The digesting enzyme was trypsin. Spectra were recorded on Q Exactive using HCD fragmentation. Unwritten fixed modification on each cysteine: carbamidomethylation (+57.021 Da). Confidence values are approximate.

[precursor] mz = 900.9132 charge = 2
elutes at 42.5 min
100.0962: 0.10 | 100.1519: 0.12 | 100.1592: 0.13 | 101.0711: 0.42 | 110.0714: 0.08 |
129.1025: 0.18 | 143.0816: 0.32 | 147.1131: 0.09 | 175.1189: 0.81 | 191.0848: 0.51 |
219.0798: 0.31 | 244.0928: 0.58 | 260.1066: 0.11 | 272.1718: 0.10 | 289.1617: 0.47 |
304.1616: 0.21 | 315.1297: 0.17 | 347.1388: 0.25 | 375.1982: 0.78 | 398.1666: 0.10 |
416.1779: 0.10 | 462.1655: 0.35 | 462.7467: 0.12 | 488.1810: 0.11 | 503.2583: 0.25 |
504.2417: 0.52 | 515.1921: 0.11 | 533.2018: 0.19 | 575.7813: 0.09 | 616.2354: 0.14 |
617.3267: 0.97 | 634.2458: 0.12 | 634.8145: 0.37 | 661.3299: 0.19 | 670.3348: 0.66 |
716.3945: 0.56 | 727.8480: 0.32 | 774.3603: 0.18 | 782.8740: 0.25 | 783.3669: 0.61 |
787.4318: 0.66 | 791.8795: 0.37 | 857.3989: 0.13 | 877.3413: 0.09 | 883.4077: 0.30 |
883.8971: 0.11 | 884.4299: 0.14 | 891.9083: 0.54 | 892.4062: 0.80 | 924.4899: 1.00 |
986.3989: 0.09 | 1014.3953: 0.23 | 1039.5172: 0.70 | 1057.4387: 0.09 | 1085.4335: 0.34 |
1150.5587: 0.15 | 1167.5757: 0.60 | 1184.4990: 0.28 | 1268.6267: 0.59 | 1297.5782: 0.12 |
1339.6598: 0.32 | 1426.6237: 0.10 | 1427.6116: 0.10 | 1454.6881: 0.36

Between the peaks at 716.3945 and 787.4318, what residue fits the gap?
They sit 71.0373 apart, and that matches alanine (A) (residue mass 71.0371).

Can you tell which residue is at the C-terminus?
R, that is, arginine.

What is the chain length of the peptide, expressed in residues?
Number of residues: 16.

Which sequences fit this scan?
SMQDATQDHAVLEAER
Probability correct: 99%

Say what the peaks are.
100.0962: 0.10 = n/a | 100.1519: 0.12 = n/a | 100.1592: 0.13 = n/a | 101.0711: 0.42 = immonium Q | 110.0714: 0.08 = immonium H |
129.1025: 0.18 = n/a | 143.0816: 0.32 = n/a | 147.1131: 0.09 = n/a | 175.1189: 0.81 = y1 | 191.0848: 0.51 = a2 |
219.0798: 0.31 = b2 | 244.0928: 0.58 = internal-QD | 260.1066: 0.11 = internal-MQ | 272.1718: 0.10 = n/a | 289.1617: 0.47 = n/a |
304.1616: 0.21 = y2 | 315.1297: 0.17 = internal-QDA | 347.1388: 0.25 = b3 | 375.1982: 0.78 = y3 | 398.1666: 0.10 = n/a |
416.1779: 0.10 = internal-QDAT | 462.1655: 0.35 = b4 | 462.7467: 0.12 = y8(2+) | 488.1810: 0.11 = n/a | 503.2583: 0.25 = n/a |
504.2417: 0.52 = y4 | 515.1921: 0.11 = b5-H2O | 533.2018: 0.19 = b5 | 575.7813: 0.09 = y10-NH3(2+) | 616.2354: 0.14 = b6-H2O |
617.3267: 0.97 = y5 | 634.2458: 0.12 = b6 | 634.8145: 0.37 = y11(2+) | 661.3299: 0.19 = y12-H2O(2+) | 670.3348: 0.66 = y12(2+) |
716.3945: 0.56 = y6 | 727.8480: 0.32 = y13(2+) | 774.3603: 0.18 = n/a | 782.8740: 0.25 = y14-H2O(2+) | 783.3669: 0.61 = y14-NH3(2+) |
787.4318: 0.66 = y7 | 791.8795: 0.37 = y14(2+) | 857.3989: 0.13 = y15(2+) | 877.3413: 0.09 = b8 | 883.4077: 0.30 = n/a |
883.8971: 0.11 = n/a | 884.4299: 0.14 = n/a | 891.9083: 0.54 = parent-H2O(2+) | 892.4062: 0.80 = parent-NH3(2+) | 924.4899: 1.00 = y8 |
986.3989: 0.09 = a9 | 1014.3953: 0.23 = b9 | 1039.5172: 0.70 = y9 | 1057.4387: 0.09 = a10 | 1085.4335: 0.34 = b10 |
1150.5587: 0.15 = y10-NH3 | 1167.5757: 0.60 = y10 | 1184.4990: 0.28 = b11 | 1268.6267: 0.59 = y11 | 1297.5782: 0.12 = b12 |
1339.6598: 0.32 = y12 | 1426.6237: 0.10 = b13 | 1427.6116: 0.10 = n/a | 1454.6881: 0.36 = y13

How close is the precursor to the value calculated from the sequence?
The error is +0.6 ppm, given a calculated m/z of 900.9127.

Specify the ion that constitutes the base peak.
m/z 924.4899 is labelled y8, which refers to the last 8 residues (HAVLEAER), charge 1+.